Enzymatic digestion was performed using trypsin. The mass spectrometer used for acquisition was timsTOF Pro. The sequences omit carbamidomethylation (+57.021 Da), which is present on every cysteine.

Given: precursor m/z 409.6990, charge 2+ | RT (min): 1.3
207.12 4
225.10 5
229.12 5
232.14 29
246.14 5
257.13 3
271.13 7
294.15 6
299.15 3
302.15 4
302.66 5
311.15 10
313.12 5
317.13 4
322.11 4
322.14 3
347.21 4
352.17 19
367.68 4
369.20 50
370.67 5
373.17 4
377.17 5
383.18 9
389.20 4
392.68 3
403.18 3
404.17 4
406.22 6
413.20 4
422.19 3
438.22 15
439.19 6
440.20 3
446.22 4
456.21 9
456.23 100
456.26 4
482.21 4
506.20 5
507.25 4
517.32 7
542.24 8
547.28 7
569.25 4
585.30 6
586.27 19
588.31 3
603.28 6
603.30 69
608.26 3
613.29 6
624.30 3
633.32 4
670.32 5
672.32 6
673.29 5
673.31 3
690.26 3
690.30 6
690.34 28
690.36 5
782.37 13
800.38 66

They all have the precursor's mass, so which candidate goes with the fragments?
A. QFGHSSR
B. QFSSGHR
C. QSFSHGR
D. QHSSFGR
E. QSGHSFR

Result: C, QSFSHGR. Matches among the b and y ions: 1 for A, 3 for B, 6 for C, 2 for D and 3 for E.

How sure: very strong, 99%
Marked peaks:
ion	m/z
y2	232.14
y5^2	302.15
int(SFS)	322.14
y3-NH3	352.17
y3	369.20
y4-H2O	438.22
y4	456.23
b5-H2O	569.25
y5-H2O	585.30
y5-NH3	586.27
y5	603.30
y6-H2O	672.32
y6-NH3	673.31
y6	690.34